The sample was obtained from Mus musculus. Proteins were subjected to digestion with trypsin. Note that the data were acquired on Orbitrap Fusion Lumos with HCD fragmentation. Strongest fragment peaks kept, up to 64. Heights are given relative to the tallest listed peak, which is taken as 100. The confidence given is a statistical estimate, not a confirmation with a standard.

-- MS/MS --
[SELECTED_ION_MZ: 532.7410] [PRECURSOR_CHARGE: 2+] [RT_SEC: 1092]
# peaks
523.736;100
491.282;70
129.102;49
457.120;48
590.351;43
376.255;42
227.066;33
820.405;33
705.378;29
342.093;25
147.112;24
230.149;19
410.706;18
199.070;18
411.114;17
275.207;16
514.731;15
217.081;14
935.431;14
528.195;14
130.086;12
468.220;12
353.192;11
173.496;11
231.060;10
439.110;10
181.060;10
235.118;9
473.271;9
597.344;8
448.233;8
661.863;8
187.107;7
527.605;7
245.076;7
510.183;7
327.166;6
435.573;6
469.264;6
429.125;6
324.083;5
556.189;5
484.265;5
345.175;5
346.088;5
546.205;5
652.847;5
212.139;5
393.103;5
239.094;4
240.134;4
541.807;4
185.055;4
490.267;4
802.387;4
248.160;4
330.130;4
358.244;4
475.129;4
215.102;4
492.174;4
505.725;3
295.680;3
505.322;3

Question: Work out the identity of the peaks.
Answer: {"y1-H2O": 129.102, "y1-NH3": 130.086, "y1": 147.112, "int DV-CO": 187.107, "int TK-H2O": 212.139, "int DV": 215.102, "a2": 217.081, "b2-H2O": 227.066, "int TK": 230.149, "int DD": 231.060, "b2": 245.076, "y2": 275.207, "y5++": 295.680, "int DTK-H2O": 327.166, "int DDV": 330.130, "b3-H2O": 342.093, "int DTK": 345.175, "int DDD": 346.088, "y6++": 353.192, "y3-H2O": 358.244, "y3": 376.255, "y7++": 410.706, "b4-H2O": 457.120, "y8++": 468.220, "y4-H2O": 473.271, "b4": 475.129, "y4": 491.282, "p-H2O++": 523.736, "b5-H2O": 556.189, "y5": 590.351, "y6": 705.378, "y7-H2O": 802.387, "y7": 820.405, "y8": 935.431}

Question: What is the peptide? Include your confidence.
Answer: EDDDVDTKK, 0.99